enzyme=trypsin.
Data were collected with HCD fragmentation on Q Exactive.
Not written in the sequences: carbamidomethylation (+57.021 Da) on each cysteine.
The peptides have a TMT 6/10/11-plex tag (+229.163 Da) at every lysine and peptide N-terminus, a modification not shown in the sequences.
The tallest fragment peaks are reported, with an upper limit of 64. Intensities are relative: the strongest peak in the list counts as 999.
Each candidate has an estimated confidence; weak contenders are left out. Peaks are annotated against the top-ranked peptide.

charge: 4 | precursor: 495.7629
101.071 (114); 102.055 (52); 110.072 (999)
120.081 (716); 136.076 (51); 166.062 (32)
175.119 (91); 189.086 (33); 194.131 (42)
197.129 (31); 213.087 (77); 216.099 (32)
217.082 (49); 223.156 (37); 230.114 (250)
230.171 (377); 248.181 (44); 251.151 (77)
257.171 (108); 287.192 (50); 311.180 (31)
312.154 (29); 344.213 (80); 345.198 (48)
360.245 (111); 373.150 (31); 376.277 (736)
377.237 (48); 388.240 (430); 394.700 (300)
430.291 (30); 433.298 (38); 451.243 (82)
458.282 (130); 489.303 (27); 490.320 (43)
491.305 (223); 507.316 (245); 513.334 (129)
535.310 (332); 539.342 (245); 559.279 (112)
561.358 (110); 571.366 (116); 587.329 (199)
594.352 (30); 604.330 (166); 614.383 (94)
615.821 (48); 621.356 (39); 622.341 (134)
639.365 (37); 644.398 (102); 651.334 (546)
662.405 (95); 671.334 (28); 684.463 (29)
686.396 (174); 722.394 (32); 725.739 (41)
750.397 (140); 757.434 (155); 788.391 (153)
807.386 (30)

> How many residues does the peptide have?
Residues: 13.

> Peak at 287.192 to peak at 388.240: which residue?
The separation is 101.048, consistent with threonine (T) at residue mass 101.048.

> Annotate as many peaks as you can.
ion	m/z
y1	376.28
y2	491.31
y3	651.33
y4	788.39
y4 2+	394.70
y5 2+	451.24
y7 2+	559.28
y8 2+	615.82
b1	287.19
b2	388.24
b3	535.31
b4	622.34
b5	750.40
y9-NH3 2+	671.33
b4-H2O	604.33
a2	360.25
a3	507.32
int SE-CO	189.09
int SQ	216.10
int SE	217.08
int LH-CO	223.16
int LH	251.15
immonium Q	101.07
immonium E	102.06
immonium H	110.07
immonium F	120.08
whole tag	230.17

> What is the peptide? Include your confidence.
GTFSQLSELHCDK 99%
Apparently also in the isolation window: DLEVALTHK, charge 3, m/z 495.30; its peaks: b2 458.28, y2 513.33, b3 587.33, y3 614.38, b4 686.40, b5 757.43